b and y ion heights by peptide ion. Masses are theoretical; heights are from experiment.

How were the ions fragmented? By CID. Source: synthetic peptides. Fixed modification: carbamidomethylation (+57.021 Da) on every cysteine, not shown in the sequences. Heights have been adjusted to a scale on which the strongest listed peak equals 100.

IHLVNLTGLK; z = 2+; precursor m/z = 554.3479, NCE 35
251.150 38 b2
317.218 2 y3
364.234 22 b3
418.266 2 y4
463.303 4 b4
497.806 60 y9 2+
531.350 2 y5
645.393 10 y6
690.430 2 b6
744.461 35 y7
791.477 1 b7
848.499 2 b8
857.545 100 y8
961.583 3 b9

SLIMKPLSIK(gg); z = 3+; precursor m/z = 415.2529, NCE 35
201.123 13 b2
261.156 5 y1
314.207 4 b3
374.240 2 y2
400.255 3 y6 2+
461.272 1 y3
465.776 18 y7 2+
492.302 3 b9 2+
522.318 100 y8 2+
671.409 4 y5
783.480 2 b7
799.504 2 y6

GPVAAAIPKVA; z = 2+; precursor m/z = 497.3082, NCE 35
155.081 3 b2
189.123 3 y2
254.150 11 b3
299.700 2 y6 2+
317.218 4 y3
325.187 19 b4
396.224 40 b5
403.250 9 b9 2+
414.271 100 y4
420.271 3 y9 2+
452.784 71 b10 2+
467.261 39 b6
468.797 22 y10 2+
527.355 34 y5
580.345 82 b7
598.392 55 y6
669.429 41 y7
677.398 3 b8
740.466 30 y8
805.493 13 b9
839.535 4 y9
904.561 11 b10

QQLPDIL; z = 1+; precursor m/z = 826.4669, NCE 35
257.124 3 b2
370.208 25 b3
457.266 59 y4
570.350 30 y5
582.288 7 b5
695.372 100 b6

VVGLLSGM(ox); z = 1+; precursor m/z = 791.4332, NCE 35
256.166 2 b3
310.107 13 y3
369.250 17 b4
423.191 42 y4
482.334 69 b5
536.275 14 y5
569.366 26 b6
593.296 100 y6
626.387 53 b7
692.365 10 y7

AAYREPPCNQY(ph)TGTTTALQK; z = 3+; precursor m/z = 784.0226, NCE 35
275.171 3 y2
296.148 2 b5 2+
306.145 1 b3
344.674 1 b6 2+
388.255 8 y3
393.201 3 b7 2+
410.232 1 y8 2+
459.293 10 y4
460.756 2 y9 2+
462.246 20 b4
473.216 5 b8 2+
530.237 5 b9 2+
560.340 14 y5
582.271 2 y10 2+
591.289 67 b5
594.267 39 b10 2+
646.300 16 y11 2+
661.388 19 y6
688.341 21 b6
703.322 26 y12 2+
715.782 100 b11 2+
762.436 33 y7
766.305 91 b12 2+
794.816 4 b13 2+
819.457 46 y8
831.863 18 y14 2+
845.340 11 b14 2+
880.390 84 y15 2+
895.864 10 b15 2+
920.505 65 y9
945.425 38 b8
946.388 14 b16 2+
981.906 8 b17 2+
1022.962 18 y17 2+
1038.448 15 b18 2+
1059.468 15 b9
1102.478 20 b19 2+
1104.493 11 y18 2+
1163.534 31 y10
1187.526 4 b10
1291.593 3 y11
1405.636 2 y12
1531.604 1 b12

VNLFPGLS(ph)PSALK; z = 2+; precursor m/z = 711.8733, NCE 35
214.119 8 b2
260.197 1 y2
327.203 22 b3
331.234 2 y3
341.662 2 y6 2+
418.266 2 y4
426.715 2 y8 2+
474.271 22 b4
475.241 11 y9 2+
515.319 7 y5
548.776 5 y10 2+
571.324 3 b5
605.318 6 y11 2+
628.345 3 b6
662.339 18 y12 2+
682.317 12 y6
741.429 5 b7
795.401 2 y7
852.423 6 y8
949.475 100 y9
1092.513 2 b10
1096.544 10 y10
1163.550 3 b11
1209.628 3 y11
1276.634 2 b12

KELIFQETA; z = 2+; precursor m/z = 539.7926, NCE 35
191.103 9 y2
258.145 8 b2
320.145 9 y3
371.229 15 b3
444.745 6 b7 2+
448.204 23 y4
484.313 100 b4
495.269 74 b8 2+
595.272 64 y5
631.381 45 b5
708.356 12 y6
759.440 29 b6
821.440 3 y7
888.483 31 b7
989.530 5 b8

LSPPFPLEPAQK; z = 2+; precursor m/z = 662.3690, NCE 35
443.261 1 y4
562.311 100 y10 2+
605.827 1 y11 2+
782.441 2 y7
1026.562 1 y9

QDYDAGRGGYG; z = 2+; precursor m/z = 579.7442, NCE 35
239.103 14 y2
244.093 10 b2
296.124 2 y3
353.146 13 y4
376.670 6 y8 2+
407.156 13 b3
458.201 10 y9 2+
460.696 3 b9 2+
509.247 10 y5
515.715 2 y10 2+
522.183 15 b4
542.228 32 b10 2+
566.268 100 y6
593.220 4 b5
637.305 63 y7
650.242 2 b6
752.332 46 y8
806.343 9 b7
863.364 2 b8
915.396 38 y9
920.386 7 b9
1030.422 3 y10